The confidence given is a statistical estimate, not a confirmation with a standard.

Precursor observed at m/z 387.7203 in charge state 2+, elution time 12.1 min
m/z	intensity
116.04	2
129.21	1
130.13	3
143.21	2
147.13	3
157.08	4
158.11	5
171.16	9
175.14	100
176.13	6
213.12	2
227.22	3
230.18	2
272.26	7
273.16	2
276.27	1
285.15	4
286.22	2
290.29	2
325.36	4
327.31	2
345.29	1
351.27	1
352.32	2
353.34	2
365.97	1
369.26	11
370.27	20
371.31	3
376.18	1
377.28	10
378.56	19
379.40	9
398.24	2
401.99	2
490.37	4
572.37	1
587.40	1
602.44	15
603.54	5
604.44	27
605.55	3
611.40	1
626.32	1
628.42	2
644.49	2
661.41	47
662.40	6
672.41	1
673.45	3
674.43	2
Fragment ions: 130.13 = y1-NH3, 143.21 = a2, 147.13 = y1, 171.16 = b2, 285.15 = b3, 370.27 = a4, 377.28 = y3, 378.56 = parent-H2O(2+), 490.37 = y4, 604.44 = y5, 605.55 = y5 13C, 661.41 = y6, 662.40 = y6 13C
First choice: IGNITEK - 98%
Molecular formula: C33H59N9O12
Calculated mass: 773.4283 Da
Precursor error: -2.9 ppm
Matched intensity: 42%
Backbone bonds with an ion: 5 of 6
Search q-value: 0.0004
Observed mass: 773.426 Da
Residues the ladder does not order: T5-E6

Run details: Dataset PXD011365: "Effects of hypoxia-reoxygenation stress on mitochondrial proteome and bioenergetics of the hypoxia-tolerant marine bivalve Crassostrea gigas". The material is from Magallana gigas. Conditions of this sample: material: gill mitochondria. The peptides result from digestion with trypsin. Ions fragmented via CID. MS2 resolution: low (0.5 m/z tolerance).